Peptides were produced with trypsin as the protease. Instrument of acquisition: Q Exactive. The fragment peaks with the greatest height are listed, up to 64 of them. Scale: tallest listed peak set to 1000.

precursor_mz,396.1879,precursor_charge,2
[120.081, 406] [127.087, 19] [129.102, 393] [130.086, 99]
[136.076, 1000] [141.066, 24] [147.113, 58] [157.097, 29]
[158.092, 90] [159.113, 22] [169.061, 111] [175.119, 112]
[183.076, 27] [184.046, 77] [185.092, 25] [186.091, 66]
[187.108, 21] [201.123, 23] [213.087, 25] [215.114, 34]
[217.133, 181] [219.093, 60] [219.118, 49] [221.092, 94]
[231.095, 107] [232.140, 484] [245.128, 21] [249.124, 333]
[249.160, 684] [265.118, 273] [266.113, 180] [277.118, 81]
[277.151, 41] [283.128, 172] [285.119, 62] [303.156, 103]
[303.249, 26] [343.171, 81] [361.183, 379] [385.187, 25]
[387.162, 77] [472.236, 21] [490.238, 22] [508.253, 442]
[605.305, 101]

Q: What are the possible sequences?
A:
- EGPFEGR	firm

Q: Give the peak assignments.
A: 120.081 [immonium F] | 158.092 [y1-NH3] | 169.061 [b2-H2O] | 175.119 [y1] | 215.114 [y2-NH3] | 232.140 [y2] | 266.113 [b3-H2O] | 303.156 [y5^2+] | 343.171 [y3-H2O] | 361.183 [y3] | 490.238 [y4-H2O] | 508.253 [y4] | 605.305 [y5]

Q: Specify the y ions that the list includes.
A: y1, y2, y3, y4 and y5.

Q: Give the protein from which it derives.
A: Large ribosomal subunit protein eL14 domain-containing protein (CC77DRAFT_954299, A0A177E1L5, Alternaria alternata), residues 427 to 433; the same sequence is also encoded elsewhere (other genes: 1).